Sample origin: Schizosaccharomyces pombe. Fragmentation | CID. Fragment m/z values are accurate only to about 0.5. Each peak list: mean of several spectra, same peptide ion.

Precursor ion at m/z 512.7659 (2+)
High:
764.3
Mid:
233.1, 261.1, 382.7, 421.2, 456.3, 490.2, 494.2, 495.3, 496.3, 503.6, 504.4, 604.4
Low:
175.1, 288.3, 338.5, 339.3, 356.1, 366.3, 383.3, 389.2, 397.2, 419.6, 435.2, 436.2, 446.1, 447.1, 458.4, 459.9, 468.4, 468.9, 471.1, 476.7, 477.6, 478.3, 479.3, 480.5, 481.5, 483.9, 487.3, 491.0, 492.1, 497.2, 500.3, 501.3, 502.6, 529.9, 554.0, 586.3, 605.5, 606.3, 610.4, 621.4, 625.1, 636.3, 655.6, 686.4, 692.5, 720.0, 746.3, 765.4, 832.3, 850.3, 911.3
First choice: IFC[Carbamidomethyl]SQTLR, probability 0.99
Formula: C44H73N13O13S
Calculated mass: 1023.5172 Da
Matched intensity: 58%
Bonds covered: 6 of 7
Order not shown by the fragments: S4-Q5
Identified fragments: 764.3 -> y6; 503.6 -> precursor-H2O 2+; 604.4 -> y5; 382.7 -> y6 2+; 490.2 -> b4-H2O; 233.1 -> a2; 261.1 -> b2; 421.2 -> b3; 456.3 -> y7 2+; 765.4 -> y6 iso1; 500.3 -> y4-NH3; 175.1 -> y1; 288.3 -> y2; 605.5 -> y5 iso1; 389.2 -> y3; 746.3 -> y6-H2O; 586.3 -> y5-H2O; 850.3 -> b7; 501.3 -> y4-NH3 iso1; 636.3 -> b5; 832.3 -> b7-H2O